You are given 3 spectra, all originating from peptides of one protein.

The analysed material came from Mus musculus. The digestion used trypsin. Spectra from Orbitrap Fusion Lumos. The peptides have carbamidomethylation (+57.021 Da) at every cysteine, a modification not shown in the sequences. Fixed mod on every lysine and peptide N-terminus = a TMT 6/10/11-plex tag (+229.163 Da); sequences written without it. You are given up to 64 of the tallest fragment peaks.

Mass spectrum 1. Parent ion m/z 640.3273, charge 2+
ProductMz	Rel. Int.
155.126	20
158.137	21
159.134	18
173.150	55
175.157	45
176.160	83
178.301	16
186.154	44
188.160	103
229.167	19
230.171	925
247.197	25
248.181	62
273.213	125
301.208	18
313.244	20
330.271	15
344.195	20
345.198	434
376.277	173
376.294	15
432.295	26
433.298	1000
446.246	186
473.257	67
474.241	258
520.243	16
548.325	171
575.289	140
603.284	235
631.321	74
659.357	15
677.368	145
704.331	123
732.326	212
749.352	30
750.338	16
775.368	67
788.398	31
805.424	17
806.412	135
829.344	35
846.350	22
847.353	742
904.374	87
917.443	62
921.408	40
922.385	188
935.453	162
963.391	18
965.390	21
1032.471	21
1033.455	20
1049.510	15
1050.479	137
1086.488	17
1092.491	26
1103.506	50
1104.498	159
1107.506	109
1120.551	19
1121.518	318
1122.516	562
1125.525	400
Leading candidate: DEEEDGK, high
What each peak is: 230.171 cleaved tag | 345.198 b1 | 376.277 y1 | 433.298 y2 | 446.246 a2 | 474.241 b2 | 548.325 y3 | 575.289 a3 | 603.284 b3 | 631.321 precursor-H2O++ | 659.357 y4-H2O | 677.368 y4 | 704.331 a4 | 732.326 b4 | 788.398 y5-H2O | 806.412 y5 | 829.344 b5-H2O | 847.353 b5 | 904.374 b6 | 917.443 y6-H2O | 935.453 y6

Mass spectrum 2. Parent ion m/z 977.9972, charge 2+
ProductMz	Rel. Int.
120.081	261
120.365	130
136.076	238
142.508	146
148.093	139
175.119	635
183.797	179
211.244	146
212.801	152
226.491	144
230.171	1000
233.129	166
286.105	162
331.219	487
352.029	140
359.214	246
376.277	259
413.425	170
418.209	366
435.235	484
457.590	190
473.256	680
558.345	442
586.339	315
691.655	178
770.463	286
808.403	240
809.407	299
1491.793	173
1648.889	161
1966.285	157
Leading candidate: ENIIAFDDMIEPYR, high
What each peak is: 120.081 F immonium | 136.076 Y immonium | 175.119 y1 | 230.171 cleaved tag | 331.219 a1 | 359.214 b1 | 418.209 y3-NH3 | 435.235 y3 | 473.256 b2 | 558.345 a3 | 586.339 b3 | 770.463 b5 | 808.403 y6

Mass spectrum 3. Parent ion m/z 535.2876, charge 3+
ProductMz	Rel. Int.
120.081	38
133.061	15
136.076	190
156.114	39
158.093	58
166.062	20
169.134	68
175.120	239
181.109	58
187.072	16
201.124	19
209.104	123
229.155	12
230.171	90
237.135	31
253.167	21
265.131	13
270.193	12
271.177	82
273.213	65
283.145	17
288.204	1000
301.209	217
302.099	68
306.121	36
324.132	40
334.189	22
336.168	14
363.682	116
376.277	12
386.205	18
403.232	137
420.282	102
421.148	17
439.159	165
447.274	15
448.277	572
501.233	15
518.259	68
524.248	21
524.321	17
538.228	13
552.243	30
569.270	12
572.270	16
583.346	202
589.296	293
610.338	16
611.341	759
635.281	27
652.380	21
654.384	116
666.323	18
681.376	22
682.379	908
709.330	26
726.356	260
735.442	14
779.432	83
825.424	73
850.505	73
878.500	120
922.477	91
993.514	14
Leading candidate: AFYAPVHADDLR, high
What each peak is: 120.081 F immonium | 136.076 Y immonium | 158.093 y1-NH3 | 175.120 y1 | 181.109 int. HA-CO | 187.072 int. AD | 209.104 int. HA | 230.171 cleaved tag | 237.135 int. VH | 270.193 y2-H2O | 271.177 y2-NH3 | 273.213 a1 | 288.204 y2 | 301.209 b1 | 302.099 int. ADD | 324.132 int. HAD | 334.189 int. PVH | 363.682 y6++ | 386.205 y3-NH3 | 403.232 y3 | 420.282 a2 | 439.159 int. HADD | 448.277 b2 | 501.233 y4-NH3 | 518.259 y4 | 572.270 y5-NH3 | 583.346 a3 | 589.296 y5 | 611.341 b3 | 635.281 int. PVHADD | 654.384 a4 | 682.379 b4 | 709.330 y6-NH3 | 726.356 y6 | 779.432 b5 | 825.424 y7 | 850.505 a6 | 878.500 b6 | 922.477 y8 | 993.514 y9

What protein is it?
Solute carrier family 12 member 2 (Slc12a2, P55012).

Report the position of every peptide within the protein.
AFYAPVHADDLR (846-857), DEEEDGK (970-976), ENIIAFDDMIEPYR (1092-1105).

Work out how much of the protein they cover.
33 of 1205 amino acid residues (3%).